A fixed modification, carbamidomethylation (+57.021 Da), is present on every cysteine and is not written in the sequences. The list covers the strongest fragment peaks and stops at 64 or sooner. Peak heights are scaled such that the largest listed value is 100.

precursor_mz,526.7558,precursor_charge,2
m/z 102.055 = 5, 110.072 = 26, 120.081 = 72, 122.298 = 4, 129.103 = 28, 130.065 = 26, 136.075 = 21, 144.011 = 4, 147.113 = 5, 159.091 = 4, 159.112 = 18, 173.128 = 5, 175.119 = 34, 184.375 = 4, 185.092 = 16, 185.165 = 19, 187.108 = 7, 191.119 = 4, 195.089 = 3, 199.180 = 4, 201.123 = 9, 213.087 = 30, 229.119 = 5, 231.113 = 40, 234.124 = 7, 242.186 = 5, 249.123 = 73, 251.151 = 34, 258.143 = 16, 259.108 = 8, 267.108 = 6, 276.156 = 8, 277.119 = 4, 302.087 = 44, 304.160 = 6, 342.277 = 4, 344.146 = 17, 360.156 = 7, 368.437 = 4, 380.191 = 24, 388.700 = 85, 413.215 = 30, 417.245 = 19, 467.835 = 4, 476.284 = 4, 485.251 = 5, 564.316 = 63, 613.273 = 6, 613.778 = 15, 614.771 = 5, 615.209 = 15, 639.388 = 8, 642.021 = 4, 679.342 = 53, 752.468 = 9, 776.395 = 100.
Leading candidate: EFPDFLER [99%]
Chemical formula: C49H69N11O15; Monoisotopic mass: 1051.4975 Da; Precursor error: -0.4 ppm; Share of listed intensity explained: 55%; Cleavages seen: 6 of 7; Observed mass: 1051.497 Da; Stretches of unproven order: E1-F2
Fragment assignments:
mz,ion
175.119,y1
304.160,y2
417.245,y3
564.316,y4
679.342,y5
776.395,y6
388.700,y6++
277.119,b2
380.191,y6-NH3++
259.108,b2-H2O
102.055,a1
249.123,a2
185.092,internal PD-CO
213.087,internal PD
360.156,internal FPD
120.081,imm F

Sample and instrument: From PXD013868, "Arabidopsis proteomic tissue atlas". Sample origin: Arabidopsis thaliana. Recorded for this sample: strain: Columbia-0; genotype: wild type. Cleavage enzyme: trypsin. Instrument: Q Exactive HF; fragmentation: HCD.